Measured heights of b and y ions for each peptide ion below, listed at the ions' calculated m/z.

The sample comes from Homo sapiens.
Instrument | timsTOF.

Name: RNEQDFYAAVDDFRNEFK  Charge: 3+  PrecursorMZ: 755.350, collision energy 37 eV
m/z = 1311.6328; intensity = 19; label = y11
m/z = 1309.5808; intensity = 18; label = b11
m/z = 1240.5957; intensity = 5; label = y10
m/z = 1169.5586; intensity = 16; label = y9
m/z = 1095.4854; intensity = 44; label = b9
m/z = 1070.4901; intensity = 29; label = y8
m/z = 1059.4692; intensity = 40; label = b17²⁺
m/z = 1024.4482; intensity = 43; label = b8
m/z = 997.4500; intensity = 11; label = y16²⁺
m/z = 985.9350; intensity = 54; label = b16²⁺
m/z = 955.4632; intensity = 27; label = y7
m/z = 953.4112; intensity = 29; label = b7
m/z = 840.4363; intensity = 11; label = y6
m/z = 790.3478; intensity = 31; label = b6
m/z = 693.3679; intensity = 29; label = y5
m/z = 656.3200; intensity = 28; label = y11²⁺
m/z = 643.2794; intensity = 49; label = b5
m/z = 585.2829; intensity = 30; label = y9²⁺
m/z = 548.2463; intensity = 46; label = b9²⁺
m/z = 535.7487; intensity = 26; label = y8²⁺
m/z = 528.2525; intensity = 100; label = b4
m/z = 512.7278; intensity = 64; label = b8²⁺
m/z = 478.2352; intensity = 58; label = y7²⁺
m/z = 423.2238; intensity = 30; label = y3
m/z = 395.6776; intensity = 66; label = b6²⁺
m/z = 271.1513; intensity = 25; label = b2

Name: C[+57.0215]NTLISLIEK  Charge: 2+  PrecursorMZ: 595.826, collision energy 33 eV
m/z = 1044.5394; intensity = 54; label = b9
m/z = 916.5714; intensity = 85; label = y8
m/z = 702.4396; intensity = 76; label = y6
m/z = 589.3555; intensity = 100; label = y5
m/z = 389.2395; intensity = 91; label = y3
m/z = 376.1285; intensity = 85; label = b3

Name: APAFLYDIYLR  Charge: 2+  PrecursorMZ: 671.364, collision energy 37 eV
m/z = 1270.6830; intensity = 15; label = y10
m/z = 1173.6302; intensity = 5; label = y9
m/z = 1102.5931; intensity = 18; label = y8
m/z = 955.5247; intensity = 65; label = y7
m/z = 842.4407; intensity = 100; label = y6
m/z = 679.3774; intensity = 16; label = y5
m/z = 663.3501; intensity = 12; label = b6
m/z = 564.3504; intensity = 50; label = y4
m/z = 500.2867; intensity = 27; label = b5
m/z = 451.2664; intensity = 22; label = y3
m/z = 387.2027; intensity = 18; label = b4
m/z = 240.1343; intensity = 63; label = b3

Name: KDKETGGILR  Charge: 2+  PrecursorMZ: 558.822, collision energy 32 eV
m/z = 988.5422; intensity = 96; label = y9
m/z = 942.5255; intensity = 44; label = b9
m/z = 873.5153; intensity = 72; label = y8
m/z = 829.4414; intensity = 29; label = b8
m/z = 745.4203; intensity = 72; label = y7
m/z = 716.3574; intensity = 36; label = b7
m/z = 659.3359; intensity = 42; label = b6
m/z = 616.3777; intensity = 100; label = y6
m/z = 602.3144; intensity = 31; label = b5
m/z = 515.3300; intensity = 26; label = y5
m/z = 501.2667; intensity = 38; label = b4
m/z = 458.3085; intensity = 27; label = y4
m/z = 372.2242; intensity = 9; label = b3
m/z = 288.2030; intensity = 59; label = y2

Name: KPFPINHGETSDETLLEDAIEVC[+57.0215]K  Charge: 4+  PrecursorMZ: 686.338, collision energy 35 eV
m/z = 1290.6610; intensity = 11; label = y11
m/z = 1189.6133; intensity = 22; label = y10
m/z = 1076.5293; intensity = 9; label = y9
m/z = 1012.4840; intensity = 25; label = b18²⁺
m/z = 963.4452; intensity = 73; label = y8
m/z = 834.4621; intensity = 10; label = b7
m/z = 834.4026; intensity = 82; label = y7
m/z = 833.9072; intensity = 38; label = b15²⁺
m/z = 777.3652; intensity = 47; label = b14²⁺
m/z = 726.8413; intensity = 53; label = b13²⁺
m/z = 719.3756; intensity = 27; label = y6
m/z = 662.3200; intensity = 100; label = b12²⁺
m/z = 648.3385; intensity = 36; label = y5
m/z = 604.8066; intensity = 40; label = b11²⁺
m/z = 583.3602; intensity = 12; label = b5
m/z = 538.7682; intensity = 32; label = y9²⁺
m/z = 535.2545; intensity = 8; label = y4
m/z = 510.7667; intensity = 32; label = b9²⁺
m/z = 417.7347; intensity = 38; label = b7²⁺
m/z = 406.2119; intensity = 61; label = y3
m/z = 373.2234; intensity = 72; label = b3
m/z = 360.1915; intensity = 26; label = y6²⁺
m/z = 307.1435; intensity = 52; label = y2
m/z = 226.1550; intensity = 36; label = b2

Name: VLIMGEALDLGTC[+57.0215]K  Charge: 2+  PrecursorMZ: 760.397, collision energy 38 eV
m/z = 1194.5493; intensity = 57; label = y11
m/z = 1063.5088; intensity = 39; label = y10
m/z = 1006.4874; intensity = 60; label = y9
m/z = 942.4965; intensity = 51; label = b9
m/z = 877.4448; intensity = 40; label = y8
m/z = 806.4077; intensity = 35; label = y7
m/z = 714.3855; intensity = 68; label = b7
m/z = 693.3236; intensity = 100; label = y6
m/z = 643.3484; intensity = 41; label = b6
m/z = 578.2966; intensity = 56; label = y5
m/z = 465.2126; intensity = 60; label = y4
m/z = 457.2843; intensity = 26; label = b4
m/z = 408.1911; intensity = 63; label = y3
m/z = 326.2438; intensity = 45; label = b3
m/z = 307.1435; intensity = 43; label = y2

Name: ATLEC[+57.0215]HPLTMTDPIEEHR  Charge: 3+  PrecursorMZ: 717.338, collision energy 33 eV
m/z = 1370.6079; intensity = 28; label = b12
m/z = 1255.5809; intensity = 14; label = b11
m/z = 1228.5626; intensity = 16; label = y10
m/z = 1154.5333; intensity = 21; label = b10
m/z = 1127.5150; intensity = 30; label = y9
m/z = 1039.9854; intensity = 19; label = y17²⁺
m/z = 1023.4928; intensity = 14; label = b9
m/z = 996.4745; intensity = 30; label = y8
m/z = 989.4615; intensity = 34; label = y16²⁺
m/z = 988.4481; intensity = 8; label = b17²⁺
m/z = 932.9194; intensity = 43; label = y15²⁺
m/z = 922.4451; intensity = 3; label = b8
m/z = 895.4268; intensity = 23; label = y7
m/z = 868.3982; intensity = 17; label = y14²⁺
m/z = 809.3610; intensity = 21; label = b7
m/z = 790.8760; intensity = 29; label = b14²⁺
m/z = 788.3828; intensity = 26; label = y13²⁺
m/z = 780.3999; intensity = 92; label = y6
m/z = 734.3340; intensity = 35; label = b13²⁺
m/z = 719.8534; intensity = 15; label = y12²⁺
m/z = 712.3083; intensity = 22; label = b6
m/z = 685.8076; intensity = 26; label = b12²⁺
m/z = 683.3471; intensity = 35; label = y5
m/z = 671.3270; intensity = 45; label = y11²⁺
m/z = 614.7850; intensity = 47; label = y10²⁺
m/z = 577.7703; intensity = 40; label = b10²⁺
m/z = 575.2494; intensity = 21; label = b5
m/z = 570.2631; intensity = 67; label = y4
m/z = 564.2611; intensity = 21; label = y9²⁺
m/z = 512.2501; intensity = 52; label = b9²⁺
m/z = 498.7409; intensity = 24; label = y8²⁺
m/z = 448.2170; intensity = 25; label = y7²⁺
m/z = 441.2205; intensity = 15; label = y3
m/z = 415.2187; intensity = 21; label = b4
m/z = 390.7036; intensity = 100; label = y6²⁺
m/z = 312.1779; intensity = 45; label = y2